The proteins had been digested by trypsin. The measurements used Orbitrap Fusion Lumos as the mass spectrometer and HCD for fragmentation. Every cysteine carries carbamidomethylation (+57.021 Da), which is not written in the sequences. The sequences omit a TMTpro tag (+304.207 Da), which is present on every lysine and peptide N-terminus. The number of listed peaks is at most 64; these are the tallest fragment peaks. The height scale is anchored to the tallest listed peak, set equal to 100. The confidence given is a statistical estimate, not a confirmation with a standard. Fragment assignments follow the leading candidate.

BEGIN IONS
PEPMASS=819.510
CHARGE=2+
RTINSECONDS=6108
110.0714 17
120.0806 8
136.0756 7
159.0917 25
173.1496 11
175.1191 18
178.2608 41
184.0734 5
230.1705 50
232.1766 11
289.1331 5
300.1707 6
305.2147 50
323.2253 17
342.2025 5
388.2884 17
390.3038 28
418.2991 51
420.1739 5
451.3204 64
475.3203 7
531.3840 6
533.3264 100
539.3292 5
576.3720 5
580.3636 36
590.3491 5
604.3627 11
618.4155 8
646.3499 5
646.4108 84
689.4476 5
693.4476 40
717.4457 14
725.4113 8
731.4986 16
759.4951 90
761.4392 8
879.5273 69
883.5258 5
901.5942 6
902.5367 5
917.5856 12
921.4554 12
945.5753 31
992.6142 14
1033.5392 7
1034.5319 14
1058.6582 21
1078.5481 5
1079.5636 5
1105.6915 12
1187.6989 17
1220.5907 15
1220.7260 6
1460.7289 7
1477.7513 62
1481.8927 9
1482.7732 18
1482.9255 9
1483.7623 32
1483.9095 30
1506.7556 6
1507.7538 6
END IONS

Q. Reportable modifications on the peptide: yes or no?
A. No, nothing to report.

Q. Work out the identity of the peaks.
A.
- 451.3204: y1 +K
- 580.3636: y2 +E
- 693.4476: y3 +L
- 879.5273: y4 +W
- 992.6142: y5 +I
- 1105.6915: y6 +L
- 1220.7260: y7 +D
- 418.2991: b1 +L
- 533.3264: b2 +D
- 646.4108: b3 +L
- 759.4951: b4 +I
- 945.5753: b5 +W
- 1058.6582: b6 +L
- 1187.6989: b7 +E
- 390.3038: a1
- 618.4155: a3
- 731.4986: a4
- 917.5856: a5
- 300.1707: internal IW
- 342.2025: internal DLI
- 159.0917: immonium W
- 305.2147: tag ion

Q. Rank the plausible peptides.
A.
1. LDLIWLEK, 99%

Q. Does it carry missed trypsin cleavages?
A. Zero.

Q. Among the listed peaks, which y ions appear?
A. y1, y2, y3, y4, y5, y6 and y7.

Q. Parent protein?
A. NADH-ubiquinone oxidoreductase chain 5 (Mtnd5, P03921), residues 553 to 560; it is shared, with other genes numbering 3.

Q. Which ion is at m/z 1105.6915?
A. For m/z 1105.6915, the assignment is y6: the last 6 residues (LIWLEK), charge 1+.